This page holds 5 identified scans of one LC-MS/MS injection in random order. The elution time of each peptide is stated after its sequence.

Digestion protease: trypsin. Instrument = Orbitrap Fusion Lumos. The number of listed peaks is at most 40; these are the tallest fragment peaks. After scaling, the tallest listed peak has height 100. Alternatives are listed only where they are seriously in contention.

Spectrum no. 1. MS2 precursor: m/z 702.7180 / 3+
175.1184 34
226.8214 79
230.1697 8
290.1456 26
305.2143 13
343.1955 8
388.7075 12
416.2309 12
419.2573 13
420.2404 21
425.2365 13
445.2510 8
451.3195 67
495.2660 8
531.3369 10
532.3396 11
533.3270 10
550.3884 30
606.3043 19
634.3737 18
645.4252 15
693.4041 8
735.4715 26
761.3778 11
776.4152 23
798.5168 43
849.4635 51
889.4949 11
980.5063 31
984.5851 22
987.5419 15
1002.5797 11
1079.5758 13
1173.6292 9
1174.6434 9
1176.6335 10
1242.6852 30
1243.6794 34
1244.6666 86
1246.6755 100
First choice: (tmtpro)-N(deam)LTSQMVEYGQVK(tmtpro) (high)
Marked peaks:
451.3195	y1
550.3884	y2
735.4715	y4
420.2404	b1
533.3270	b2
634.3737	b3
849.4635	b5
980.5063	b6
1079.5758	b7
305.2143	tag ion
Recorded at 70.3 min

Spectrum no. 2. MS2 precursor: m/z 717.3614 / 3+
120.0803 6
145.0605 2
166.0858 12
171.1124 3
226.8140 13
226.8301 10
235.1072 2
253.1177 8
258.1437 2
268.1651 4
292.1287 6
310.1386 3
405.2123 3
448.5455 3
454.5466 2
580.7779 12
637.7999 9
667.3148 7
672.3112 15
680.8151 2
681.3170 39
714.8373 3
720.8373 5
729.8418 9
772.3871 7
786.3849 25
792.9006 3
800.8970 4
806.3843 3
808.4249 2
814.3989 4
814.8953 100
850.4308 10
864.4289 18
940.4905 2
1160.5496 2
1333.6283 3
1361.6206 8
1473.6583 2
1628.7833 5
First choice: (tmtpro)-YRYEEDNSPLGVIGSF (very high)
Marked peaks:
166.0858	y1
253.1177	y2
310.1386	y3
1160.5496	b6
580.7779	b6++
637.7999	b7++
1361.6206	b8
681.3170	b8++
729.8418	b9++
786.3849	b10++
1628.7833	b11
814.8953	b11++
864.4289	b12++
235.1072	y2-H2O
292.1287	y3-H2O
405.2123	y4-H2O
672.3112	b8-H2O++
720.8373	b9-H2O++
806.3843	b11-NH3++
1333.6283	a8
145.0605	internal GS
171.1124	internal LG
258.1437	internal IGS
268.1651	internal PLG
120.0803	immonium F
Recorded at 85.4 min

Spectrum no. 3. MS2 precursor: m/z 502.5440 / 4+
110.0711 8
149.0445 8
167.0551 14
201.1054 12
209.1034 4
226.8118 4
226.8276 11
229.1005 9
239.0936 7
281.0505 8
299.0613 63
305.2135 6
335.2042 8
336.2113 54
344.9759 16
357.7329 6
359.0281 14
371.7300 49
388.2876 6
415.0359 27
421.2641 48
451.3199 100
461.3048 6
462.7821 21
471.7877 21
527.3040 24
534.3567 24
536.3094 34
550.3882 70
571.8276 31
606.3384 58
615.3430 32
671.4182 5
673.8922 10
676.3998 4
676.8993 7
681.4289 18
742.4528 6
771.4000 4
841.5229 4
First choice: TK(tmtpro)HAVTEASPMVK(tmtpro) (very high)
Marked peaks:
451.3199	y1
550.3882	y2
681.4289	y3
534.3567	b2
671.4182	b3
336.2113	b3++
742.4528	b4
371.7300	b4++
841.5229	b5
421.2641	b5++
471.7877	b6++
536.3094	b7++
571.8276	b8++
615.3430	b9++
462.7821	b6-H2O++
527.3040	b7-H2O++
606.3384	b9-H2O++
201.1054	internal PM-CO
209.1034	internal HA
229.1005	internal PM
110.0711	immonium H
305.2135	tag ion
Recorded at 41.5 min

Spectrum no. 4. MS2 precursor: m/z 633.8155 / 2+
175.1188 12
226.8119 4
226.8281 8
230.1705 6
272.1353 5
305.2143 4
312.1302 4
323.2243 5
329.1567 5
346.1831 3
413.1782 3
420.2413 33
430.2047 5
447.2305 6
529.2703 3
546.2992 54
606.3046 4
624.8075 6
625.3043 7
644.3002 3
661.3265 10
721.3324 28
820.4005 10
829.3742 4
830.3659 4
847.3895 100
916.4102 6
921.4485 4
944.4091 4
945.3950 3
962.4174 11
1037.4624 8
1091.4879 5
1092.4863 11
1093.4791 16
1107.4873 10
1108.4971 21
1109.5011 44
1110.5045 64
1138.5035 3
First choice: (tmtpro)-N(deam)GEDVTGNR (very high)
Marked peaks:
175.1188	y1
346.1831	y3
447.2305	y4
546.2992	y5
661.3265	y6
847.3895	y8
420.2413	b1
606.3046	b3
721.3324	b4
820.4005	b5
921.4485	b6
272.1353	y2-NH3
329.1567	y3-NH3
430.2047	y4-NH3
529.2703	y5-NH3
644.3002	y6-NH3
829.3742	y8-H2O
830.3659	y8-NH3
624.8075	p-H2O++
625.3043	p-NH3++
305.2143	tag ion
Recorded at 28.1 min

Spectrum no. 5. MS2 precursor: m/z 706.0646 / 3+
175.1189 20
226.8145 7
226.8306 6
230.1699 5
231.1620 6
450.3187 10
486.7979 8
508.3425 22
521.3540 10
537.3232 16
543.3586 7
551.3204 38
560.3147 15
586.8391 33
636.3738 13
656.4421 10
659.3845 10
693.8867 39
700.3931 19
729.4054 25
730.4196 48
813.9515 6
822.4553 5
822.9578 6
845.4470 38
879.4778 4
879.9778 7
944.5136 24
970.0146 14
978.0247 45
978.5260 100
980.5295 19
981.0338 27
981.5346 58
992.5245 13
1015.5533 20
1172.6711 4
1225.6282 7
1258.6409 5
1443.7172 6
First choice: (tmtpro)-RVIGQNEAVDAVSNAIR (very high)
Marked peaks:
175.1189	y1
560.3147	y5
659.3845	y6
730.4196	y7
845.4470	y8
944.5136	y9
1015.5533	y10
1258.6409	y12
1443.7172	y14
231.1620	b1++
486.7979	b6++
551.3204	b7++
1172.6711	b8
586.8391	b8++
636.3738	b9++
693.8867	b10++
729.4054	b11++
822.4553	b13++
879.4778	b14++
543.3586	b2-NH3
656.4421	b3-NH3
700.3931	p-NH3+++
822.9578	b13++ isotope
879.9778	b14++ isotope
Recorded at 62.0 min